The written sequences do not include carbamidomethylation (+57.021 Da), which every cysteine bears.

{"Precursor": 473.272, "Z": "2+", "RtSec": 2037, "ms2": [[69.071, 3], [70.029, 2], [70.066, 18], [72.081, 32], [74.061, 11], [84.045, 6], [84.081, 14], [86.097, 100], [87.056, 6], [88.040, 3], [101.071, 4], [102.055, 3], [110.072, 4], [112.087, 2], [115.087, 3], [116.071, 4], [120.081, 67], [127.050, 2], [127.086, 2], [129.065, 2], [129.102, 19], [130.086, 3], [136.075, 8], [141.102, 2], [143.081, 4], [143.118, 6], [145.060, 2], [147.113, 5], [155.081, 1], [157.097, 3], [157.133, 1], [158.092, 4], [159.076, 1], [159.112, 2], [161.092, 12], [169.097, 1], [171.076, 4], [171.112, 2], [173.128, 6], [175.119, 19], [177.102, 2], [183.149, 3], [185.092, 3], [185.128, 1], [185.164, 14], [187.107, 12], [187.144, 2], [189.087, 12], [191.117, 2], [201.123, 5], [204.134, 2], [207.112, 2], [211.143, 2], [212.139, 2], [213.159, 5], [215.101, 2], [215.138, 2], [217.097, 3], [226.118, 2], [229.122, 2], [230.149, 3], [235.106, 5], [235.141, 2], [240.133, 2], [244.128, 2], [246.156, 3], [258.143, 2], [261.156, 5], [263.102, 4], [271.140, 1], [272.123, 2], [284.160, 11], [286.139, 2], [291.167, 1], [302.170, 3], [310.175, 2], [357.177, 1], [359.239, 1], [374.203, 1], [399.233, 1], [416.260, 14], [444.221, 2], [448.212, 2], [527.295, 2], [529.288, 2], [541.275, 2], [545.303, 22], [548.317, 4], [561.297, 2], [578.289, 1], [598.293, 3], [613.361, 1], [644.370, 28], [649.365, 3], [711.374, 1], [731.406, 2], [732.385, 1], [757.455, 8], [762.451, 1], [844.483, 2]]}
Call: TSIVEGLAR (prob. 0.99)
Modifications: none
Elemental formula: C40H72N12O14
Calculated mass: 944.5291 Da
Intensity explained: 54%
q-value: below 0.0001
Protein match: Clp R domain-containing protein (PHATRDRAFT_51134, B7G704)
Protein positions: 215-223
Protein's organism: Phaeodactylum tricornutum
Order not shown by the fragments: none
Identified fragments: 72.08 V immonium, 74.06 a1, 84.05 E-H2O immonium, 86.10 L/I immonium, 102.06 E immonium, 112.09 R-NH3 immonium, 143.12 GL-CO internal, 157.13 LA-CO internal, 158.09 y1-NH3, 161.09 a2, 171.08 b2-H2O, 171.11 GL internal, 173.13 SI-CO internal, 175.12 y1, 185.13 LA internal, 185.16 IV-CO internal, 189.09 b2, 201.12 SI internal, 213.16 IV internal, 246.16 y2, 284.16 b3-H2O, 286.14 VEG internal, 302.17 b3, 359.24 y3, 399.23 y4-NH3, 416.26 y4, 527.30 y5-H2O, 545.30 y5, 644.37 y6, 757.46 y7, 844.48 y8

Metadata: This one is from Phaeodactylum tricornutum. The sample: material: cells. Protein digestion was performed with trypsin. The instrument used was Q Exactive Plus.